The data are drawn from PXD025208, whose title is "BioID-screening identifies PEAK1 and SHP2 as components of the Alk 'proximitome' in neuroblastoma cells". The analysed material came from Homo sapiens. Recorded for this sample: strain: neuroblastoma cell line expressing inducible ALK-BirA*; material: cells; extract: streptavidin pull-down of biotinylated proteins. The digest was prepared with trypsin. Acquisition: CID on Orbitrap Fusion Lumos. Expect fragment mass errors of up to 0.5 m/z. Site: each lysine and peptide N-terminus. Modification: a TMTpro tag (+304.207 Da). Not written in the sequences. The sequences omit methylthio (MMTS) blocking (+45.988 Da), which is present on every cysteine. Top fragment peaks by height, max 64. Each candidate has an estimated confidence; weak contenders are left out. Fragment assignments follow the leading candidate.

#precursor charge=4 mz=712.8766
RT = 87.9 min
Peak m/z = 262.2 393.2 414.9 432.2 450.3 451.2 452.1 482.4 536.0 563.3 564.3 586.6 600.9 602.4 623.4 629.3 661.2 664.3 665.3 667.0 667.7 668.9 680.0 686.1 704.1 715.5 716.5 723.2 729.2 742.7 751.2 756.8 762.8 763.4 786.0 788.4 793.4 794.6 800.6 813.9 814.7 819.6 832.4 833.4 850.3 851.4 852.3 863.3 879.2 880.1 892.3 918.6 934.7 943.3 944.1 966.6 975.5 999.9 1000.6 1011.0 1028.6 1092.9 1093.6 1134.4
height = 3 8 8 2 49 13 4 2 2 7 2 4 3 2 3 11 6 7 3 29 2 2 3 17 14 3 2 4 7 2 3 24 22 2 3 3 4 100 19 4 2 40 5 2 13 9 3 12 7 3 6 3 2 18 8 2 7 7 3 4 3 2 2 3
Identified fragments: [(262.2, "y2+"), (393.2, "y3+"), (414.9, "b5++"), (450.3, "y4+"), (451.2, "y4+ isotope"), (563.3, "y5+"), (564.3, "y5+ isotope"), (602.4, "b3+"), (664.3, "y6+"), (665.3, "y6+ isotope"), (715.5, "b4+"), (793.4, "y7+"), (800.6, "a5+"), (832.4, "y8-H2O+"), (850.3, "y8+"), (851.4, "y8+ isotope"), (943.3, "b15++"), (975.5, "y18++"), (1011.0, "y19++"), (1028.6, "b17++")]
Potential peptides:
  LIALLAN[Deamidated]GEFHSGEQLGETLGMSR - likely, 80%